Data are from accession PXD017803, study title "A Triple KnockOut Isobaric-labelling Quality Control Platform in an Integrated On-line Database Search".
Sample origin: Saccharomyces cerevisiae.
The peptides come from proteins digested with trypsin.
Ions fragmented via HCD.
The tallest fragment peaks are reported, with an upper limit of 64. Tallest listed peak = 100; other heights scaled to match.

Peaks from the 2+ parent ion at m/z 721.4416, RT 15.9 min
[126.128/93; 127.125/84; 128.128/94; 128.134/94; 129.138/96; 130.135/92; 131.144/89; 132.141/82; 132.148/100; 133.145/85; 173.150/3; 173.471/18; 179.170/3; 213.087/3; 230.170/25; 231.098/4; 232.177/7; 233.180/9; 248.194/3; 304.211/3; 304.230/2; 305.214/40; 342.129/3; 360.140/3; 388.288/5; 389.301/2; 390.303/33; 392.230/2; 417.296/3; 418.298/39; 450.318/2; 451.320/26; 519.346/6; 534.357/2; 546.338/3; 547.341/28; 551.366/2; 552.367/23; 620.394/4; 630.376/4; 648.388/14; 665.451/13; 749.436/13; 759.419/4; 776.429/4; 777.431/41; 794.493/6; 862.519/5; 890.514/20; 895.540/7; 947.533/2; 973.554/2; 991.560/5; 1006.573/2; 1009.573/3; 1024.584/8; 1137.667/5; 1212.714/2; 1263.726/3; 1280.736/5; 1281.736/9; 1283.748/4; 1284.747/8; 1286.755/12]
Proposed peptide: [iTRAQ8plex]-IETELTK[iTRAQ8plex] (confident)
Mods: an iTRAQ 8-plex tag on the N-terminus and an iTRAQ 8-plex tag on K7
Formula: C50[13C]14H112N14[15N]2O20
Theoretical neutral mass: 1440.8649 Da
Precursor mass error: +2.6 ppm
Share of listed intensity explained: 25%
Backbone bonds with an ion: 6 of 6
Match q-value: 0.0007
Observed mass: 1440.869 Da
Matched peaks:
[126.128/93 ?; 127.125/84 ?; 128.128/94 ?; 128.134/94 ?; 129.138/96 ?; 130.135/92 ?; 131.144/89 ?; 132.141/82 ?; 132.148/100 ?; 133.145/85 ?; 173.150/3 ?; 173.471/18 ?; 179.170/3 ?; 213.087/3 ?; 230.170/25 ?; 231.098/4 ?; 232.177/7 ?; 233.180/9 ?; 248.194/3 ?; 304.211/3 ?; 304.230/2 ?; 305.214/40 intact tag; 342.129/3 int. ETE-H2O; 360.140/3 int. ETE; 388.288/5 ?; 389.301/2 ?; 390.303/33 a1; 392.230/2 ?; 417.296/3 ?; 418.298/39 b1; 450.318/2 ?; 451.320/26 y1; 519.346/6 a2; 534.357/2 y2-H2O; 546.338/3 ?; 547.341/28 b2; 551.366/2 ?; 552.367/23 y2; 620.394/4 a3; 630.376/4 b3-H2O; 648.388/14 b3; 665.451/13 y3; 749.436/13 a4; 759.419/4 b4-H2O; 776.429/4 ?; 777.431/41 b4; 794.493/6 y4; 862.519/5 a5; 890.514/20 b5; 895.540/7 y5; 947.533/2 ?; 973.554/2 b6-H2O; 991.560/5 b6; 1006.573/2 y6-H2O; 1009.573/3 ?; 1024.584/8 y6; 1137.667/5 ?; 1212.714/2 ?; 1263.726/3 ?; 1280.736/5 ?; 1281.736/9 ?; 1283.748/4 ?; 1284.747/8 ?; 1286.755/12 ?]